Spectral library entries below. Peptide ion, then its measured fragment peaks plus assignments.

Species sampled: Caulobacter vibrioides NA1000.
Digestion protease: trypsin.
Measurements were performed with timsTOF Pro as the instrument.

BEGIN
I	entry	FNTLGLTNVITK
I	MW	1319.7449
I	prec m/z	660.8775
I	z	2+
207.897 7
254.119 5
254.152 8
262.118 54 <b2>
345.155 39 <b3-H2O>
346.138 9 <b3-NH3>
357.189 4
361.244 17 <y3>
363.167 39 <b3>
371.198 6
399.226 5
404.231 5
407.209 6
410.158 5
417.240 5
420.186 7
431.224 9
431.236 7
438.243 7
448.253 7
458.235 6 <b4-H2O>
459.227 6 <b4-NH3>
459.246 10
460.230 7
460.315 6 <y4>
468.248 5
479.291 4
479.798 12 <y9 2+>
485.270 16
499.270 8
505.283 21
516.242 7 <b5-NH3>
544.311 5
553.348 5
578.345 21 <y11-H2O 2+>
581.323 22
587.851 6
598.361 15
601.337 8
618.352 7
620.862 5
628.341 6 <b6-H2O>
629.313 7
634.847 6
643.367 14
651.868 28 <precursor-H2O 2+>
652.370 30 <precursor-NH3 2+>
662.842 7
675.406 52 <y6>
675.445 7
699.407 6
788.488 42 <y7>
827.492 17 <y8-H2O>
845.510 100 <y8>
845.539 5
846.499 20
932.516 5
958.590 62 <y9>
1004.564 7
1041.632 36 <y10-H2O>
1056.584 7 <b10-NH3>
1059.638 42 <y10>
1156.666 7 <y11-NH3>
1320.758 15 <precursor>
END
Reliability: very strong

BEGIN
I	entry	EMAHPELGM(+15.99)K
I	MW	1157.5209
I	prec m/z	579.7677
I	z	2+
233.085 4
294.149 5 <y2>
297.087 4
351.166 18 <y3>
352.040 3
370.225 5
405.205 4 <y7-H2O 2+>
417.143 4
419.160 4
423.180 8
429.218 3
436.234 8
437.226 4
441.195 5 <a4>
450.217 6
451.174 16 <b4-H2O>
464.736 5
466.256 6
469.192 12 <b4>
487.752 5
491.281 4
504.291 3
506.658 4
514.702 4
515.745 4
518.752 4
523.239 7
526.698 4
529.751 3
530.748 8
534.269 5
539.262 14
539.781 4
544.249 3
547.770 38 <precursor-CH4SO 2+>
548.260 10
549.284 4
570.292 4
570.787 8
572.769 4
581.762 4
598.255 4
626.340 22
663.282 4
672.337 4 <y6-H2O>
677.272 7 <b6-H2O>
678.292 4
690.348 48 <y6>
695.273 5 <b6>
696.281 5
715.377 4
736.330 14
806.370 12
827.413 7 <y7>
829.415 5
835.439 3
871.452 27
900.391 4
935.432 15
972.505 9
990.492 3
1014.420 6
1140.513 38
1158.527 100 <precursor>
END
Reliability: very strong